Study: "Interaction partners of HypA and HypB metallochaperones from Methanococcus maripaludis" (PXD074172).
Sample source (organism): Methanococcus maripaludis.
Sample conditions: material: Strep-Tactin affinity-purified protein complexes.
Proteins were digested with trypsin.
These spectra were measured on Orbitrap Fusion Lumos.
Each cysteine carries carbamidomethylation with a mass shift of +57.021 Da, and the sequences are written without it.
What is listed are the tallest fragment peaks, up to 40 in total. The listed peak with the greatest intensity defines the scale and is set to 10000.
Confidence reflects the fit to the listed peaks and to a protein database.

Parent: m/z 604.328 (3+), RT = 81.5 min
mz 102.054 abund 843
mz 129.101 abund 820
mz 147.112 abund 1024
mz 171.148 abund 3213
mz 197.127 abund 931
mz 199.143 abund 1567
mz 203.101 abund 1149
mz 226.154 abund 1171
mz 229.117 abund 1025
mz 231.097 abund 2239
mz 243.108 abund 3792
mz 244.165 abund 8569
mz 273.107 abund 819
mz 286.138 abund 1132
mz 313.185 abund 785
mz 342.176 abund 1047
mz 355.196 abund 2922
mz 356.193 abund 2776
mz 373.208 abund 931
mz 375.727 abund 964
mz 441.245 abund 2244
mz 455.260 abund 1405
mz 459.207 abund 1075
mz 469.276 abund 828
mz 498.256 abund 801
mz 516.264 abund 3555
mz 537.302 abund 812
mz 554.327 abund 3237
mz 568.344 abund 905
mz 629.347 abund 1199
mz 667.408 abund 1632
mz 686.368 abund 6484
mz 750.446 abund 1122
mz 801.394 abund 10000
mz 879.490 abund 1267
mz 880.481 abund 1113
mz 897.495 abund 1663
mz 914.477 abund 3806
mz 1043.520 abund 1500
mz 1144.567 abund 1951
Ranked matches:
* VVNQLLTELDGLE(+14.02)EPK - fairly confident
PTMs: methylation on E13
Backbone bonds with an ion: 14 of 15
Precursor neutral mass: 1809.962 Da
Marked peaks: imm E at 102.054 | y1-H2O at 129.101 | y1 at 147.112 | a2 at 171.148 | b2 at 199.143 | int. TE-CO at 203.101 | y2-H2O at 226.154 | int. LD at 229.117 | int. TE at 231.097 | int. NQ at 243.108 | y2 at 244.165 | int. E(+14.02)E at 273.107 | int. LDG at 286.138 | b3 at 313.185 | int. VNQ at 342.176 | y3-H2O at 355.196 | int. NQL at 356.193 | y3 at 373.208 | b4 at 441.245 | int. VNQL at 455.260 | int. TELD at 459.207 | int. NQLL at 469.276 | y4-H2O at 498.256 | y4 at 516.264 | b5-NH3 at 537.302 | b5 at 554.327 | y5 at 629.347 | b6 at 667.408 | y6 at 686.368 | b7-H2O at 750.446 | y7 at 801.394 | b8-H2O at 879.490 | b8 at 897.495 | y8 at 914.477 | y9 at 1043.520 | y10 at 1144.567